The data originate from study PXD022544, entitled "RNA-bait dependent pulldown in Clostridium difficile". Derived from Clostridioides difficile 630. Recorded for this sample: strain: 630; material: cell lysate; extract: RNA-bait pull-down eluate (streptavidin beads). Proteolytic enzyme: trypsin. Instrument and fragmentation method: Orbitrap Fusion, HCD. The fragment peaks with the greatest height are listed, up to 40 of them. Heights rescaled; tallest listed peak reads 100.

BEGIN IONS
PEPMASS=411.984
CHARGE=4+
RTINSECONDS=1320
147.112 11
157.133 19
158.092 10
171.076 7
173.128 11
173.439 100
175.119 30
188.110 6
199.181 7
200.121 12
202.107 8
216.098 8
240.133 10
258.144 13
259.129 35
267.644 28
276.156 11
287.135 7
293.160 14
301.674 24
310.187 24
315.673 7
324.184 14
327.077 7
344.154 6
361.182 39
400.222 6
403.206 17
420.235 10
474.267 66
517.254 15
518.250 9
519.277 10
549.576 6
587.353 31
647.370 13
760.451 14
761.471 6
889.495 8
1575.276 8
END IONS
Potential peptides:
- AINTVGSIELKKDEK (0.99)
Chemical formula: C71H125N19O25
Intensity explained: 23%
Bonds covered: 7 of 14
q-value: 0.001
From protein: Cobalamin biosynthesis protein CbiG (cbiG, Q180S4)
Location: 284-298
Residues the ladder does not order: A1-T4, V5-I8, K12-D13
Peak annotations:
- y1+, 147.112
- y2+, 276.156
- y4+, 519.277
- y5+, 647.370
- y5++, 324.184
- y6+, 760.451
- y7+, 889.495
- b4+, 400.222
- y2-H2O+, 258.144
- y2-NH3+, 259.129
- y5-NH3++, 315.673
- a2+, 157.133